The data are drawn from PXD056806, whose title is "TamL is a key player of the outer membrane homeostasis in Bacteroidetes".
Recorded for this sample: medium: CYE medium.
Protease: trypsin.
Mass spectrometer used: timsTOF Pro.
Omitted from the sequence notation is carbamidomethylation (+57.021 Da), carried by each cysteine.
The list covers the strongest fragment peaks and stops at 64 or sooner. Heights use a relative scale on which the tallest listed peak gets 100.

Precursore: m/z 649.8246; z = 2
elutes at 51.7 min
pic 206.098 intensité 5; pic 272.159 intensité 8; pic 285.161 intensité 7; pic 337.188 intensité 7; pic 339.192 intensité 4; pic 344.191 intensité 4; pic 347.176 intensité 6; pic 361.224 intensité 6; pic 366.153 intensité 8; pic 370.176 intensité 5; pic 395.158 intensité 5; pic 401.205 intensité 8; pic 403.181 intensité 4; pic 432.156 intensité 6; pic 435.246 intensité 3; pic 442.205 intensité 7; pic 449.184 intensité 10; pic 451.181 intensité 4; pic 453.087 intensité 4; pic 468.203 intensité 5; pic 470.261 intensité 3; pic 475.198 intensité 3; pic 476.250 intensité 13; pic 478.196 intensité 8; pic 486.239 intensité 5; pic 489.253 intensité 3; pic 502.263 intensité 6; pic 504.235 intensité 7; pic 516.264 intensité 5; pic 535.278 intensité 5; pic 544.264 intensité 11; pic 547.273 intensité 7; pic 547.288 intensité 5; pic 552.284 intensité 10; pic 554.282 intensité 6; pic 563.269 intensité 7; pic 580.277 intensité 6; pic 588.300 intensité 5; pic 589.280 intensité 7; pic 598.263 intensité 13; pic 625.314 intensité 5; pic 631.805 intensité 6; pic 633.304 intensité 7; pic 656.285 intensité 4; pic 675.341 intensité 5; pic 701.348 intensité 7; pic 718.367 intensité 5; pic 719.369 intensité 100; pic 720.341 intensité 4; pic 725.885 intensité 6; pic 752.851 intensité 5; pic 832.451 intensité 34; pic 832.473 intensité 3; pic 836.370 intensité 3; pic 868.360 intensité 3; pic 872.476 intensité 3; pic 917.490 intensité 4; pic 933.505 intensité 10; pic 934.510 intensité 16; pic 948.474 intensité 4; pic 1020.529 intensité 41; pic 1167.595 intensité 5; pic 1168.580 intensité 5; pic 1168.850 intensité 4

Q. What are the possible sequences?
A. MFSTLATADSVR
Chance of being right: 0.99

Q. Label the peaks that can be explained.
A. y7 (719.369); y10 (1020.529); y8 (832.451); y4 (476.250); a5 (552.284); y9 (933.505); b4-H2O (449.184); b3 (366.153); b6-H2O (633.304); y7-H2O (701.348); y3 (361.224); y10-NH3++ (502.263); b5 (580.277); y11 (1167.595); y5 (547.288); y3-NH3 (344.191)